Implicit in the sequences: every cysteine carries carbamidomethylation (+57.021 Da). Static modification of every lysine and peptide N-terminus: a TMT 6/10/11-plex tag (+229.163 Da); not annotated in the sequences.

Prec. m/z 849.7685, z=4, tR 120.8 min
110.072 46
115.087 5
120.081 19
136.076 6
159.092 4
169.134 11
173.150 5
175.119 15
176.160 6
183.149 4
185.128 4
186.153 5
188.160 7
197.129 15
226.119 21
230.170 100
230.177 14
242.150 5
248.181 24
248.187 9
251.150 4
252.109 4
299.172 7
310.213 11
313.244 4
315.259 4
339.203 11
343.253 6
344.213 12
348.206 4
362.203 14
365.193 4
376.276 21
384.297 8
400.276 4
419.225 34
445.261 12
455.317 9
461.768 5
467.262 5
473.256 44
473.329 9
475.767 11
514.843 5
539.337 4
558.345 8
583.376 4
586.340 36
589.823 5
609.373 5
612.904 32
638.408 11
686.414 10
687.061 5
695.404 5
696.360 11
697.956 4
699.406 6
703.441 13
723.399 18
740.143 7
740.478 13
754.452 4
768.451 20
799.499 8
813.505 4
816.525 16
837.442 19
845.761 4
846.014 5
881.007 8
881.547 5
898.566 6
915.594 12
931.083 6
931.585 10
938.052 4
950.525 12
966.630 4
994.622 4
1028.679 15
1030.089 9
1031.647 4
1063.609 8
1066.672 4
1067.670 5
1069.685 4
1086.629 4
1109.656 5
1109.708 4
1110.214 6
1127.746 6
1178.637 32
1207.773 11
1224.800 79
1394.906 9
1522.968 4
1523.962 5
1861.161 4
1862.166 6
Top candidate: NELHNLLDKPQLQGIPVLVLGNKR
P(correct): 0.99
Lower-ranked matches: none in contention
Mods: only the fixed ones
Molecular formula: C145[13C]12H266N39[15N]3O40
Bonds covered: 20 of 23
Measured neutral mass: 3395.045 Da
Order not fixed by the main ion series: P10-Q11, G21-K23
Peak annotations: [(175.119, "y1 +R"), (703.441, "y4 +GNK"), (816.525, "y5 +L"), (915.594, "y6 +V"), (1028.679, "y7 +L"), (514.843, "y7++"), (1127.746, "y8 +V"), (1224.800, "y9 +P"), (612.904, "y9++"), (1394.906, "y11 +GI"), (697.956, "y11++"), (1522.968, "y12 +Q"), (1861.161, "y15 +PQL"), (931.083, "y15++"), (1109.708, "y16++ +K"), (740.143, "y16+++"), (344.213, "b1 +N"), (473.256, "b2 +E"), (586.340, "b3 +L"), (723.399, "b4 +H"), (362.203, "b4++"), (837.442, "b5 +N"), (419.225, "b5++"), (950.525, "b6 +L"), (475.767, "b6++"), (1063.609, "b7 +L"), (1178.637, "b8 +D"), (589.823, "b8++"), (768.451, "b9++ +K"), (881.007, "b11++ +PQ"), (1030.089, "b14++ +LQG"), (687.061, "b14+++"), (1086.629, "b15++ +I"), (686.414, "y4-NH3"), (799.499, "y5-NH3"), (898.566, "y6-NH3"), (1207.773, "y9-NH3"), (445.261, "a2"), (558.345, "a3"), (695.404, "a4"), (169.134, "internal PV-CO"), (197.129, "internal PV"), (226.119, "internal PQ"), (242.150, "internal QL"), (251.150, "internal LH"), (252.109, "internal HN"), (299.172, "internal LQG"), (310.213, "internal IPV"), (339.203, "internal PQL"), (365.193, "internal LHN"), (455.317, "internal KP"), (467.262, "internal PQLQ"), (583.376, "internal KPQ"), (110.072, "imm H"), (230.170, "whole tag"), (740.478, "y16+++ M+1"), (931.585, "y15++ M+1"), (1110.214, "y16++ M+1"), (1523.962, "y12 M+1"), (1862.166, "y15 M+1")]

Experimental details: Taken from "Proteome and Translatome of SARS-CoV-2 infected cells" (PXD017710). Species of origin: Homo sapiens. Recorded for this sample: run type: fraction series; material: cells; fraction: 8. The sample was digested using trypsin. Data were collected with HCD fragmentation on Q Exactive HF.